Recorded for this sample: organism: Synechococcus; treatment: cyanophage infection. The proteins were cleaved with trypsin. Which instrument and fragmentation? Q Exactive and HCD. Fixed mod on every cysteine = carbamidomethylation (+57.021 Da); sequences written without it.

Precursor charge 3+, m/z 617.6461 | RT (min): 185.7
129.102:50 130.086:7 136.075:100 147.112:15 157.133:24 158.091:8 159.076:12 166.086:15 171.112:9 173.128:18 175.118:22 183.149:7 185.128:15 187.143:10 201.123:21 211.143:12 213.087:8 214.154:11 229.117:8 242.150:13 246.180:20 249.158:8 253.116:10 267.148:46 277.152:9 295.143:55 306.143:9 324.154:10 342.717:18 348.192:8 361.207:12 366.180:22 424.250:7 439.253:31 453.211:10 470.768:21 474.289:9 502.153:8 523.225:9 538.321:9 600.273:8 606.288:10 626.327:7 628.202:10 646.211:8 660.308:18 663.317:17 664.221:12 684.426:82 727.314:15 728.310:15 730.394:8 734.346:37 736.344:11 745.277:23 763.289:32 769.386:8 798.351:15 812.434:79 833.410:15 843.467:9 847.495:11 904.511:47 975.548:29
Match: ETCESGVIAGYPLIDVK
Probability: 99%
Chemical formula: C81H131N19O28S | Calculated monoisotopic mass: 1849.9132 Da | Measured neutral mass: 1849.916 Da
Annotated peaks: {"imm Y": 136.075, "y6": 684.426, "y1-H2O": 129.102, "y8": 904.511, "b7": 763.289, "int PLID": 439.253, "y9": 975.548, "b7-H2O": 745.277, "y2": 246.180, "y6^2": 342.717, "y1": 147.112, "int IAG": 242.150, "y3": 361.207, "b6": 664.221, "y7": 847.495, "int PLIDV": 538.321, "y4": 474.289, "b4-H2O": 502.153, "b2-H2O": 213.087, "b6-H2O": 646.211, "y7^2": 424.250, "y1-NH3": 130.086}